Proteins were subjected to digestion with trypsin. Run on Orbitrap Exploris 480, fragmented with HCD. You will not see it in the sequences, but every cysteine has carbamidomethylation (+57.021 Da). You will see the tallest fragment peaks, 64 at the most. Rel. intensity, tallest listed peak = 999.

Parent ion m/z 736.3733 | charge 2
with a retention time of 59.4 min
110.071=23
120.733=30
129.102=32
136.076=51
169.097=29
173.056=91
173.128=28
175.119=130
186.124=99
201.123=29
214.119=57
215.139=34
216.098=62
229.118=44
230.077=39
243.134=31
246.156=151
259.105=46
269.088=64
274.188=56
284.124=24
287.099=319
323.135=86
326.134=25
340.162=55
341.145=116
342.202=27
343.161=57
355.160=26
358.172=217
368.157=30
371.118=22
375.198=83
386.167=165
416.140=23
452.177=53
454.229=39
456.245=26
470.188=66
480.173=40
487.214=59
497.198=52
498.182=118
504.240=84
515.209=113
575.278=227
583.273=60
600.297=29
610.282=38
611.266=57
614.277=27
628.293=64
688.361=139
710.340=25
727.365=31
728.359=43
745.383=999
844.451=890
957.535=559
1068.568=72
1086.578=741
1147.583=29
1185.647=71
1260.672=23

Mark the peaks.
175.12	y1
246.16	y2
375.20	y3
504.24	y4
575.28	y5
688.36	y6
745.38	y7
844.45	y8
957.54	y9
1086.58	y10
1185.65	y11
173.06	b2
287.10	b3
386.17	b4
515.21	b5
628.29	b6
727.37	b7
358.17	y3-NH3
487.21	y4-NH3
728.36	y7-NH3
1068.57	y10-H2O
269.09	b3-H2O
368.16	b4-H2O
497.20	b5-H2O
498.18	b5-NH3
610.28	b6-H2O
611.27	b6-NH3
710.34	b7-NH3
259.11	a3
600.30	a6
186.12	int(NV-CO)
201.12	int(VE-CO)
214.12	int(NV)
215.14	int(EI-CO)
229.12	int(VE)
230.08	int(DN)
243.13	int(EI)
342.20	int(VEI)
343.16	int(NVE)
456.25	int(NVEI)

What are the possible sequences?
1) GDNVEIVGLAEEAR | 99%

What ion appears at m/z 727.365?
It is b7 at m/z 727.365: the first 7 residues (GDNVEIV), charge 1+.